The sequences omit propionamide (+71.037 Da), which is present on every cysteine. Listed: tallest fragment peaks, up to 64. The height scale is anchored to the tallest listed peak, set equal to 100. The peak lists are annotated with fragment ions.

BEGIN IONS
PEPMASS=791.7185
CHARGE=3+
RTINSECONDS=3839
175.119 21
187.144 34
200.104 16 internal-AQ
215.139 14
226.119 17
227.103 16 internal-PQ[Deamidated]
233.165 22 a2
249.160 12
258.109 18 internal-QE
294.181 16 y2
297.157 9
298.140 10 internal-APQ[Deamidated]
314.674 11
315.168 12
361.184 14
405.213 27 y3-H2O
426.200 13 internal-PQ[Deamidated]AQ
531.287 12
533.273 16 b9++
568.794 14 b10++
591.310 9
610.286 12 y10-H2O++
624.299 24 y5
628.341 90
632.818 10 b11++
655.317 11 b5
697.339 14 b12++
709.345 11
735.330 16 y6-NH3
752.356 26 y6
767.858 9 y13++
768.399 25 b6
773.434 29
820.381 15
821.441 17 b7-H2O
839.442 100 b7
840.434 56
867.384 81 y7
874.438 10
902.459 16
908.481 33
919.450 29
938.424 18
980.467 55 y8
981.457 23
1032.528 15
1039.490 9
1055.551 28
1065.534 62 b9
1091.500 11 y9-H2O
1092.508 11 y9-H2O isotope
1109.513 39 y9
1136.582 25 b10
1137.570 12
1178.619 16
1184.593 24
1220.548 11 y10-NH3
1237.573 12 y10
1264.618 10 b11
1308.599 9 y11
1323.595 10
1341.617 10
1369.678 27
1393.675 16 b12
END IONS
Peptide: FLQEHLAPQ[Deamidated]AQEIDQSNEFK, very likely, 95%
Mods: deamidation on Q9
Monoisotopic mass: 2372.1285 Da
Error: +2.2 ppm
Matched intensity: 55%
Cleavages seen: 11 of 19
Taxon: Bos taurus
Residues the ladder does not order: F1-H5, P8-Q9, S16-E18, F19-K20

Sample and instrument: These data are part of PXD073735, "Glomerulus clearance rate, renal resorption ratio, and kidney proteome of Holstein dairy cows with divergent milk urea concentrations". The material is from Bos taurus. Experimental condition: strain: German Holstein; material: kidney cortex and medulla; medium: total mixed ration, 15% crude protein. The digestion used trypsin. MS used: Q Exactive HF.